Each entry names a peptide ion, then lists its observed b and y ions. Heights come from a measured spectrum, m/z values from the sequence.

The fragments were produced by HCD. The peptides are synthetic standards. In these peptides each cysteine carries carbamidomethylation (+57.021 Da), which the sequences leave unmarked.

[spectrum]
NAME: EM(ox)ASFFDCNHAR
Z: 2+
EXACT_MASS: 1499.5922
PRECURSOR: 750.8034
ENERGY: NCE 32
# Product m/z  INTENSITY  Ion
175.119  20.1  y1+
246.156  16.7  y2+
277.085  26.1  b2+
348.122  10.6  b3+
383.215  14.6  y3+
386.661  2.4  y6++
435.154  2.8  b4+
460.196  14.4  y7++
497.258  11.5  y4+
533.730  8.0  y8++
577.246  12.0  y9++
612.764  11.1  y10++
657.289  52.4  y5+
772.315  56.3  y6+
919.384  100.0  y7+
1066.452  61.4  y8+
1153.484  56.0  y9+
1224.521  65.2  y10+

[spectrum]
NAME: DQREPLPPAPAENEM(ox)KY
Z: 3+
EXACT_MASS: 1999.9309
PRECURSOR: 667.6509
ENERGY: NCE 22
# Product m/z  INTENSITY  Ion
182.081  2.7  y1+
244.093  0.4  b2+
310.176  1.1  y2+
313.648  2.1  b5++
370.190  4.4  b6++
418.717  19.4  b7++
457.212  0.9  y3+
467.243  8.1  b8++
499.218  36.2  y8++
502.762  27.8  b9++
529.237  1.2  b4+
551.288  1.6  b10++
583.263  1.5  y10++
586.254  0.4  y4+
586.807  1.4  b11++
626.289  1.6  b5+
631.790  100.0  y11++
651.328  1.0  b12++
700.297  0.8  y5+
739.373  58.3  b6+
829.340  1.2  y6+
836.426  0.9  b7+
846.388  0.6  b15++
879.430  0.5  y15++
900.377  1.4  y7+
910.436  1.0  b16++
997.430  16.6  y8+
1004.516  12.7  b9+
1068.467  2.1  y9+
1165.519  7.7  y10+
1262.572  1.7  y11+

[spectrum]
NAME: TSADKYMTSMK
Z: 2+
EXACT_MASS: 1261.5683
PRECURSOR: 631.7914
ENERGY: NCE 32
# Product m/z  INTENSITY  Ion
147.113  100.0  y1+
189.087  29.5  b2+
260.124  1.3  b3+
278.153  19.2  y2+
365.185  17.3  y3+
375.151  13.2  b4+
444.720  9.4  y7++
466.233  21.3  y4+
493.218  1.4  b9++
502.233  9.9  y8++
503.246  4.8  b5+
537.752  30.7  y9++
581.268  43.4  y10++
597.273  28.0  y5+
666.309  11.8  b6+
760.337  56.9  y6+
797.350  8.4  b7+
888.432  25.1  y7+
898.398  3.2  b8+
985.430  9.7  b9+
1003.459  28.3  y8+
1074.496  28.4  y9+
1116.470  1.6  b10+
1161.528  4.7  y10+